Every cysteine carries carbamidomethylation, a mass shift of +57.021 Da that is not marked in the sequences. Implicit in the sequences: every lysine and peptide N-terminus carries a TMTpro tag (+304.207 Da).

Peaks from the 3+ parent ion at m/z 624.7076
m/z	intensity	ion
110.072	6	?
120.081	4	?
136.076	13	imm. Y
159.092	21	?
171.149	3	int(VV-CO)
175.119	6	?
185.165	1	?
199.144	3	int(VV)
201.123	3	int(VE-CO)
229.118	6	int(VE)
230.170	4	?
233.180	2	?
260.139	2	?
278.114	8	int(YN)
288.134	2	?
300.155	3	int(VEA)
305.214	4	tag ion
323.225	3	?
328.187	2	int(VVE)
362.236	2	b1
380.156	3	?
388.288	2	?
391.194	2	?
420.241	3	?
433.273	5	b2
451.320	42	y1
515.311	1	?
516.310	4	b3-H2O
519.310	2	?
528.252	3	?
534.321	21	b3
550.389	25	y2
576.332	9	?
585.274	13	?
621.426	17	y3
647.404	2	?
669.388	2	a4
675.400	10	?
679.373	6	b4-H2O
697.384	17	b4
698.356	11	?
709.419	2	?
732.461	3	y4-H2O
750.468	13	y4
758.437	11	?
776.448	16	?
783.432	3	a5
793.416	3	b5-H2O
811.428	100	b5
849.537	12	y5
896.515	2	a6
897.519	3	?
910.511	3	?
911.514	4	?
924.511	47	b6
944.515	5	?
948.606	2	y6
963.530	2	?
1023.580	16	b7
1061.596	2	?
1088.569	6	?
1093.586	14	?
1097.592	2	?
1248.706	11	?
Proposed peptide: GATYNIVVEAVK
Posterior probability: 99%
PTMs: only the fixed ones; Chemical formula: C73[13C]14H144N16[15N]4O24; Calculated mass: 1871.1013 Da; Taxon: Python bivittatus; Precursor neutral mass: 1871.101 Da; Stretches of unproven order: none

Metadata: The sample comes from Python bivittatus. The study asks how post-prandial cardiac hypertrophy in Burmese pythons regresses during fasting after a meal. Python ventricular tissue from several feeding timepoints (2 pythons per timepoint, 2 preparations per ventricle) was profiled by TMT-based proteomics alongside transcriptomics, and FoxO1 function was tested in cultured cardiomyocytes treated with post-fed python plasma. Sample conditions: material: heart ventricle tissue; mixed: pooled feeding timepoints (TMT multiplex). The peptides result from digestion with trypsin. Measurements were performed with Q Exactive HF-X as the instrument. The peak lists were processed by MaxQuant, which moves fragments of known charge to their 1+ m/z.